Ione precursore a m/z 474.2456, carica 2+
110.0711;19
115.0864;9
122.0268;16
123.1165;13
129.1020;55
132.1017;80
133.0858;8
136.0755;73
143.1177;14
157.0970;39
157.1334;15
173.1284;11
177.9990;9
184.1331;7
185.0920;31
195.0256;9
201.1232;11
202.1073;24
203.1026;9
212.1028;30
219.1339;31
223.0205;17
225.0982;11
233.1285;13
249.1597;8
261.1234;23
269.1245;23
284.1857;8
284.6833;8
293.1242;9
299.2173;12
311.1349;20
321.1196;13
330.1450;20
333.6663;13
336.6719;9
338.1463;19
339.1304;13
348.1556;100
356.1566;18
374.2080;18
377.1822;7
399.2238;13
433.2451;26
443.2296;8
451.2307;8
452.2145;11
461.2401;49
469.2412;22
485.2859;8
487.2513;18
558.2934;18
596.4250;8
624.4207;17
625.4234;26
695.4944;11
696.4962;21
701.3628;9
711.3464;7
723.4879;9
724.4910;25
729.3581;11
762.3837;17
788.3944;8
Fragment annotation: 132.10 (y1 +L), 219.13 (y2 +S), 487.25 (y5 +PNG), 185.09 (b2 +SP), 348.16 (b3 +Y), 461.24 (b4 +L), 558.29 (b5 +P), 729.36 (b7 +NG), 201.12 (y2-18), 469.24 (y5-18), 330.15 (b3-18), 443.23 (b4-18), 711.35 (b7-18), 157.10 (a2), 433.25 (a4), 701.36 (a7), 212.10 (int. PN), 233.13 (int. PY-28), 261.12 (int. PY), 269.12 (int. PNG), 356.16 (int. PNGS), 374.21 (int. PYL), 136.08 (Imm-Y)
Putative IDs:
  SPYLPNGSL	very strong, 99%
Mods: none; Mass error: +0.7 ppm; Explained intensity: 54%; Backbone bonds with an ion: 6 of 8; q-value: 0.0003; Species: Homo sapiens

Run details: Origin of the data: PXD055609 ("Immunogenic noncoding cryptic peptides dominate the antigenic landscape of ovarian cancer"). The sample was obtained from Homo sapiens. Conditions of this sample: clinical group: metastatic ovarian cancer; extract: HLA class I immunopeptidome. The peptides under study were measured in the absence of a protease digestion step. The measurements used Orbitrap Eclipse as the mass spectrometer and HCD for fragmentation.